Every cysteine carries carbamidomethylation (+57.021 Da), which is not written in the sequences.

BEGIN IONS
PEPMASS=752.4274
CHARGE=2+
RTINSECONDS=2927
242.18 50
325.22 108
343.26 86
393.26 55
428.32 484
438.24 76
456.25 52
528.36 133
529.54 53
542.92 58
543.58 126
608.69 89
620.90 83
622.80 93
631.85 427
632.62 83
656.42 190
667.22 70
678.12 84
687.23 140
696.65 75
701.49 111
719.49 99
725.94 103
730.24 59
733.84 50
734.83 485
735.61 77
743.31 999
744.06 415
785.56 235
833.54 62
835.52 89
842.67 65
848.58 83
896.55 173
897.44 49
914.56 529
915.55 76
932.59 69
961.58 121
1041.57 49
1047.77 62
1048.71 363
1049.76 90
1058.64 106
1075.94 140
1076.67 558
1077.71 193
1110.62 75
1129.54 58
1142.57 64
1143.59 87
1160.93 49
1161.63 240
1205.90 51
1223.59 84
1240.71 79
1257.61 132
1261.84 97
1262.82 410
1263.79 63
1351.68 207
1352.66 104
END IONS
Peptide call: LQTLK[Label:13C(6)]EELDFQK[Label:13C(6)]
Confidence: confident
Mods: a heavy SILAC label on K5 and a heavy SILAC label on K12
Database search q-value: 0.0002
Precursor neutral mass: 1502.840 Da
Order not shown by the fragments: L1-Q2
Fragment ions:
* 743.31 = prec-H2O++
* 1076.67 = b9
* 914.56 = y7
* 428.32 = y3
* 631.85 = y10++
* 1262.82 = y10
* 1048.71 = y8
* 1161.63 = y9
* 785.56 = y6
* 1351.68 = b11
* 1077.71 = b9 isotope
* 656.42 = y5
* 896.55 = y7-H2O
* 543.58 = y4
* 961.58 = b8
* 701.49 = b6-H2O
* 325.22 = b3-H2O
* 1058.64 = b9-H2O
* 1352.66 = b11 isotope
* 719.49 = b6
* 1049.76 = y8 isotope
* 343.26 = b3
* 1223.59 = b10
* 848.58 = b7
* 915.55 = y7 isotope
* 438.24 = b4-H2O
* 1263.79 = y10 isotope
* 393.26 = y6++
* 456.25 = b4
* 1205.90 = b10-H2O
* 242.18 = b2

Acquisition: In terms of species, the sample is from Mus musculus. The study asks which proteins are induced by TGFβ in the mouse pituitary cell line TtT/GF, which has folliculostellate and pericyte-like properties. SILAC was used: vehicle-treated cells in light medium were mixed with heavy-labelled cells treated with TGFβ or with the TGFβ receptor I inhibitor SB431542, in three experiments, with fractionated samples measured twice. Conditions of this sample: strain: TtT/GF; material: cultured cells; silac mix: vehicle (light) and TGFβ (heavy); fraction: fraction 5. Protease used: trypsin. These spectra were measured on LTQ Orbitrap. The fragment scans are low resolution (about ±0.5 m/z).